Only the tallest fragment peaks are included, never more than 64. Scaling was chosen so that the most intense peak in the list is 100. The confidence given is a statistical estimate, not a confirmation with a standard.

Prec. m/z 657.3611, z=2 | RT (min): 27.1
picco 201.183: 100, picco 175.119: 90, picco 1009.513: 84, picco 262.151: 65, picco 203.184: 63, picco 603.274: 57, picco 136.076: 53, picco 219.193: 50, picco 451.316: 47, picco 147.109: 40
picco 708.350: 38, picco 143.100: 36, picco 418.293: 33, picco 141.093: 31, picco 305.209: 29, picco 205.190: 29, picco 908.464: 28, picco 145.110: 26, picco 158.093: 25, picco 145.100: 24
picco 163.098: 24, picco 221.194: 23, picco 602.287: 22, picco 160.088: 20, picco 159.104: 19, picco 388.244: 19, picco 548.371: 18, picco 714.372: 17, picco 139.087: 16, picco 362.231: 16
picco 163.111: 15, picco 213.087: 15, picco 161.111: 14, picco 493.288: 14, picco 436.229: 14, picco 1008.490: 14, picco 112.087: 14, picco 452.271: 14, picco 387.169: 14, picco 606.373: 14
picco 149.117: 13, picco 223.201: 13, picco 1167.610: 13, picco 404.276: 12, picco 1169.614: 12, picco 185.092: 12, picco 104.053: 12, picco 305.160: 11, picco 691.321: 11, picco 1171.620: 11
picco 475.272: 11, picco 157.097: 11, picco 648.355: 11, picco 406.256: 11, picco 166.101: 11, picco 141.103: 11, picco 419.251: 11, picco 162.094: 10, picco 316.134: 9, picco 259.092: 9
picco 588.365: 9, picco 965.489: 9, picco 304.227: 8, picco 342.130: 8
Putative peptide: [iTRAQ8plex]-TSLPSMAFR
Posterior probability: 0.98
Mods: an iTRAQ 8-plex tag on the N-terminus
Theoretical neutral mass: 1312.7116 Da
Precursor error: -3.0 ppm
Species: Microcystis aeruginosa
Order not shown by the fragments: P4-F8
Assignments:
104.05 → imm(M)
112.09 → imm(R-NH3)
158.09 → y1-NH3
175.12 → y1
305.16 → y2-NH3
406.26 → b1
493.29 → b2
588.37 → b3-H2O
606.37 → b3
648.36 → p-H2O^2
691.32 → y6-NH3
708.35 → y6
908.46 → y8

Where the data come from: The sample was obtained from Microcystis aeruginosa. Conditions of this sample: strain: FACHB-905; material: cells; medium: BG-11 with varied phosphorus; time: 7 days; mixed conditions: phosphorus 5.4 mg/L (2 replicates), 0.054 mg/L (3 replicates), 0 mg/L (3 replicates); fraction: SCX fraction 5. Protein digestion was performed with trypsin. MS2 spectra: HCD, acquired on Q Exactive HF.